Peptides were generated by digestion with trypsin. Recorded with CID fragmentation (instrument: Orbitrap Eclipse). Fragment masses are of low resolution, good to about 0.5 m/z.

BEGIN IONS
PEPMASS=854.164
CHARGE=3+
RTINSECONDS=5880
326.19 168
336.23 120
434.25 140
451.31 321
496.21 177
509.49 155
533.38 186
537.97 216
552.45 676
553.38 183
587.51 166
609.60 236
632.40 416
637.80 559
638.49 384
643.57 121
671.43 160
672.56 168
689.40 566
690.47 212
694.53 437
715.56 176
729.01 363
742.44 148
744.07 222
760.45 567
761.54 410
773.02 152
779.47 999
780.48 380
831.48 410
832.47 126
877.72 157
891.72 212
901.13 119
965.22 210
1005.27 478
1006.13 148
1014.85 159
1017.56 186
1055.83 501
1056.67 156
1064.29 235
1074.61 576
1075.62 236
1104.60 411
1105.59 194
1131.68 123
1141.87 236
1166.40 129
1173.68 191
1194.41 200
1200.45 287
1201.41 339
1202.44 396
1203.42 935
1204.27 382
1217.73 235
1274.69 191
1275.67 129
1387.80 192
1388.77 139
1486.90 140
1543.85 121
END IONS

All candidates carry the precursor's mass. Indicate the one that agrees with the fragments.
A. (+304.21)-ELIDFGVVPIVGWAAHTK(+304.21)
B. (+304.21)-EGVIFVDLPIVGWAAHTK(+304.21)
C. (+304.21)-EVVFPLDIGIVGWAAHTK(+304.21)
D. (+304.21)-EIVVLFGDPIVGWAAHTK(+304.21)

(+304.21)-EVVFPLDIGIVGWAAHTK(+304.21), option C.

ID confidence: firm, 99%
Annotation: 451.31: y1; 552.45: y2; 689.40: y3; 760.45: y4; 831.48: y5; 1017.56: y6; 509.49: y6(2+); 1074.61: y7; 537.97: y7(2+); 1173.68: y8; 587.51: y8(2+); 672.56: y10(2+); 729.01: y11(2+); 891.72: y14(2+); 965.22: y15(2+); 1014.85: y16(2+); 1064.29: y17(2+); 434.25: b1; 533.38: b2; 632.40: b3; 779.47: b4; 1104.60: b7; 1217.73: b8; 1274.69: b9; 637.80: b9(2+); 1387.80: b10; 694.53: b10(2+); 1486.90: b11; 744.07: b11(2+); 1543.85: b12; 901.13: b14(2+); 1005.27: b16(2+); 1055.83: b17(2+); 671.43: y3-H2O; 742.44: y4-H2O; 553.38: y2 isotope; 690.47: y3 isotope; 780.48: b4 isotope; 832.47: y5 isotope; 1075.62: y7 isotope; 1105.59: b7 isotope; 1275.67: b9 isotope; 1388.77: b10 isotope